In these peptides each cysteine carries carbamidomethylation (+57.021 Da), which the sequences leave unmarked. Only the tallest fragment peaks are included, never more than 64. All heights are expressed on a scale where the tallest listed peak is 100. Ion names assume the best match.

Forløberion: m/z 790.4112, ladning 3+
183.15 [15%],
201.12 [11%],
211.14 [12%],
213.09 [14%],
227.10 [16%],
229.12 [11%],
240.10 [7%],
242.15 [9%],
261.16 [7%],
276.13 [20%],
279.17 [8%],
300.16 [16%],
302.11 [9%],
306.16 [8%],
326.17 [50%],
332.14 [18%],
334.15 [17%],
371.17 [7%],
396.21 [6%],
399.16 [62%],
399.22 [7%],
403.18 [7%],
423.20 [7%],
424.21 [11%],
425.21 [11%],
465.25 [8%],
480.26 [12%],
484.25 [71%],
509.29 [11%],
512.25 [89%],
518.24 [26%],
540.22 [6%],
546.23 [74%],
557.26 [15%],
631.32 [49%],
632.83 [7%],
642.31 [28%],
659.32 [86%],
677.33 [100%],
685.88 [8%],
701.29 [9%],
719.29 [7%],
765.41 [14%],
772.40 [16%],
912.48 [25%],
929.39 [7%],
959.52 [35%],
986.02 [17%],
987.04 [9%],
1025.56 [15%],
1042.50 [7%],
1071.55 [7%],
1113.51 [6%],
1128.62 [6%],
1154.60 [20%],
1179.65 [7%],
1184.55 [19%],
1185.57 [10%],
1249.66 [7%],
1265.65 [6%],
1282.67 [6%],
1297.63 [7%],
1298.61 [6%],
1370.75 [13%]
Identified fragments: 201.12 b2+ | 334.15 b6++ | 480.26 y8++ | 557.26 b10++ | 929.39 b8+ | 959.52 y8+ | 1042.50 b9+ | 1113.51 b10+ | 1184.55 b11+ | 1297.63 b12+
Sequence: LSAEHEDFIAALIPEVILCTK 0.90
PTMs: only the fixed ones | Calculated mass: 2368.2348 Da | Explained intensity: 11% | Backbone bonds with an ion: 8 of 20 | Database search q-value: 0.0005 | Precursor neutral mass: 2368.212 Da | Residues whose order the peaks leave open: L1-S2, A3-E6, D7-F8, P14-K21

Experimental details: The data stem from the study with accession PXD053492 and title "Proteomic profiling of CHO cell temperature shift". Sample organism: Cricetulus griseus. Sample details: strain: CHO-K1 (monoclonal antibody producing); material: cells; medium: SFM-II; treatment: temperature shift to 31 °C. Proteins were cut into peptides with trypsin. Fragment spectra were generated by HCD and measured on Orbitrap Eclipse.